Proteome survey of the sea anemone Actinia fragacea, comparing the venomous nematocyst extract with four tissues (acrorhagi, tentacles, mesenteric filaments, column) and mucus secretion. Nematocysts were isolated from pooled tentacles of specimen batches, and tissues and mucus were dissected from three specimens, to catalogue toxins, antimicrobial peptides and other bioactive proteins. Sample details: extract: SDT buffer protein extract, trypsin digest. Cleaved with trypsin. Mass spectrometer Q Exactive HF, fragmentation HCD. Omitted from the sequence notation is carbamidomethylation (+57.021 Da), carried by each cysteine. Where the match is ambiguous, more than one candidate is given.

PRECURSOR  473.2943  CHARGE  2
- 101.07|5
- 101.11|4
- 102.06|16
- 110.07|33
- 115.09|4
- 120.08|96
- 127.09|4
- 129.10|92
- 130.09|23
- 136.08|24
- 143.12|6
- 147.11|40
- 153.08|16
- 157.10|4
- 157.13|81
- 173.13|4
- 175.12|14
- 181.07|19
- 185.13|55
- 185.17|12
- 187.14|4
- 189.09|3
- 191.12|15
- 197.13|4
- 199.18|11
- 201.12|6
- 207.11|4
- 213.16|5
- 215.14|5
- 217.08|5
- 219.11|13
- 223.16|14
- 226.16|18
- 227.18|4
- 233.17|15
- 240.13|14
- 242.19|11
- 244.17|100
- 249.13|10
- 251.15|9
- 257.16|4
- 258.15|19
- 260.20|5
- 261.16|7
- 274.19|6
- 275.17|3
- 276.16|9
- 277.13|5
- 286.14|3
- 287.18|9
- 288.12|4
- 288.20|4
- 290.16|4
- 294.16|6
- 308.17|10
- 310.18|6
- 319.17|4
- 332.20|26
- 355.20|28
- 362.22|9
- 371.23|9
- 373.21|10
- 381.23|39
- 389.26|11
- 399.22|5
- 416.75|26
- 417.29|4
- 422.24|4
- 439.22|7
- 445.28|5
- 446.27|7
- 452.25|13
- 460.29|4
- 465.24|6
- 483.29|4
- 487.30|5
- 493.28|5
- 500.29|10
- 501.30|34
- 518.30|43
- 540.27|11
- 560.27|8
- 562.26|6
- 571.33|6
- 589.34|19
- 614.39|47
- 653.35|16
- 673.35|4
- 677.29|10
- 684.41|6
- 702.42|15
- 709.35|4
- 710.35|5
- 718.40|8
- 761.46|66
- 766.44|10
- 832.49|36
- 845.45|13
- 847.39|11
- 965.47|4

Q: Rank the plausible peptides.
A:
  LAFLKEPK (99%)

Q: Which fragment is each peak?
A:
101.11  K immonium
102.06  E immonium
120.08  F immonium
129.10  y1-H2O
130.09  y1-NH3
147.11  y1
157.13  a2
185.13  b2
191.12  AF-CO internal
219.11  AF internal
226.16  y2-H2O
233.17  FL-CO internal
240.13  KE-H2O internal
242.19  LK internal
244.17  y2
258.15  KE internal
261.16  FL internal
332.20  b3
355.20  y3-H2O
371.23  LKE internal
373.21  y3
381.23  y6++
389.26  FLK internal
416.75  y7++
417.29  a4
445.28  b4
460.29  AFLK internal
483.29  y4-H2O
501.30  y4
518.30  FLKE internal
614.39  y5
684.41  b6-H2O
702.42  b6
761.46  y6
832.49  y7

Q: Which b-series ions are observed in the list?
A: b2, b3, b4 and b6.

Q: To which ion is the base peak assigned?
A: The annotation at m/z 244.17 is y2, which stands for the last 2 residues (PK), charge 1+.